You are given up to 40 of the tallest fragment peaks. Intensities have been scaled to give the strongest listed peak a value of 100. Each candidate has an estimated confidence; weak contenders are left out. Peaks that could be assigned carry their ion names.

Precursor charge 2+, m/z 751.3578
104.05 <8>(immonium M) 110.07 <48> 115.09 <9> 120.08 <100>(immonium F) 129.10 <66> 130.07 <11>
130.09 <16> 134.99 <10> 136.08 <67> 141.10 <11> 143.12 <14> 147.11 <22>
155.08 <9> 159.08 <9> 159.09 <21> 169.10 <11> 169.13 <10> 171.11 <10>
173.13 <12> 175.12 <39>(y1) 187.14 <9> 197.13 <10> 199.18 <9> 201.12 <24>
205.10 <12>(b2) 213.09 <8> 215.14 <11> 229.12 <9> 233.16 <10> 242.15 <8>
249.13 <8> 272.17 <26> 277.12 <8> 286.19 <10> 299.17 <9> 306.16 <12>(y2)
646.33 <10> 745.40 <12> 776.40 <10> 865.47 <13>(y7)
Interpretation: FGSTDEIGIFEMR (90%)
Elemental formula: C66H100N16O22S
Precursor mass error: +6.1 ppm
Intensity explained: 25%
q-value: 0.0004
Residues the ladder does not order: F1-G2, S3-E6, I7-E11

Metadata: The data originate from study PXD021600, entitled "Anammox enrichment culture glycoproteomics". Species listed for the study: Candidatus Kuenenia stuttgartensis and Candidatus Brocadia sapporoensis. The sample: material: enrichment culture biomass. Enzyme: trypsin. The mass spectrometer used was Q Exactive, with HCD as the fragmentation method.